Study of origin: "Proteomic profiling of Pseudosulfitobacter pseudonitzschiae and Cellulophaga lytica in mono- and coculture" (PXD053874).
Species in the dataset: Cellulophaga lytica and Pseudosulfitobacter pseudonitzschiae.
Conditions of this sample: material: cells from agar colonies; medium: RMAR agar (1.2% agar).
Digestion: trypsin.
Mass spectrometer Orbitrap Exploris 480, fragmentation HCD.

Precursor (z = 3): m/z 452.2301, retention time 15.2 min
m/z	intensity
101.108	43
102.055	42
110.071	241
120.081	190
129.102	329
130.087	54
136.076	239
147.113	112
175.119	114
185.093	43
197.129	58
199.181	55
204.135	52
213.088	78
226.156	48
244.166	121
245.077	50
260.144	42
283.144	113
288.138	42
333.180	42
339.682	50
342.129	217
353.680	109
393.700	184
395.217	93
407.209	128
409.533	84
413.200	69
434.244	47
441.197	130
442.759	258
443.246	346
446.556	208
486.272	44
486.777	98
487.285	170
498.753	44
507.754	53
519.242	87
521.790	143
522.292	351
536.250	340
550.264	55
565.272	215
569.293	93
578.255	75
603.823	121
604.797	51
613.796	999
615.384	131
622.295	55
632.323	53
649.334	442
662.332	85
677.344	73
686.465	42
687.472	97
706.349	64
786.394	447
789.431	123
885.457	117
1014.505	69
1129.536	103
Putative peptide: KPDEVHLEMTR - 99%
Chemical formula: C57H95N17O19S
Monoisotopic mass: 1353.6711 Da
Error: -1.9 ppm
Cleavages seen: 9 of 10
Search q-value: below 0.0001
Species: Cellulophaga lytica
Observed mass: 1353.668 Da
Order taken from the database: M9-T10
Ions assigned: [(101.108, "a1"), (102.055, "Imm-E"), (110.071, "Imm-H"), (175.119, "y1"), (185.093, "int. PD-CO"), (213.088, "int. PD"), (226.156, "b2"), (245.077, "int. DE"), (342.129, "int. PDE"), (353.680, "b6++"), (393.700, "y6++"), (407.209, "y3"), (409.533, "y10+++"), (441.197, "int. PDEV"), (446.556, "precursor-NH3+++"), (498.753, "y8-H2O++"), (507.754, "y8++"), (536.250, "y4"), (565.272, "y9++"), (569.293, "b5"), (578.255, "int. PDEVH"), (604.797, "y10-H2O++"), (613.796, "y10++"), (649.334, "y5"), (706.349, "b6"), (786.394, "y6"), (885.457, "y7"), (1014.505, "y8"), (1129.536, "y9")]